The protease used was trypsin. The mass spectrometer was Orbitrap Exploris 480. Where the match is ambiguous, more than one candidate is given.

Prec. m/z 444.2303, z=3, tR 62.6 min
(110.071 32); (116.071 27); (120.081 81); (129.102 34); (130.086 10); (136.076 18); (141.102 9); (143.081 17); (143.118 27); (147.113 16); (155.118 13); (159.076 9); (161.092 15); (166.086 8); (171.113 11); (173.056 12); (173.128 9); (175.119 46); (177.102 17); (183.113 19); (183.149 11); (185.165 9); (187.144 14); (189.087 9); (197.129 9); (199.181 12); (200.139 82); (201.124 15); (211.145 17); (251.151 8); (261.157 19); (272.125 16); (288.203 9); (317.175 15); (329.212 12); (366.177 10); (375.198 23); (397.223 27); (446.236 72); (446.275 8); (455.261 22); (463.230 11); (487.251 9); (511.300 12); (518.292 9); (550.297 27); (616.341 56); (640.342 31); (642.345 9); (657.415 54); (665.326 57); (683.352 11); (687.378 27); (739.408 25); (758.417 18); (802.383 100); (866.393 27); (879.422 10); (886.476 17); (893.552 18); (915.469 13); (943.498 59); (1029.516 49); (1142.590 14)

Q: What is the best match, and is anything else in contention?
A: STINLHDLFDR
Confidence: 99%

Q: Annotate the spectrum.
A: 110.071 [imm. H], 120.081 [imm. F], 161.092 [a2], 175.119 [y1], 189.087 [b2], 366.177 [int(LHD)], 550.297 [y4], 665.326 [y5], 802.383 [y6], 915.469 [y7], 1029.516 [y8], 1142.590 [y9]

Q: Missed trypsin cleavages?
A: There are none.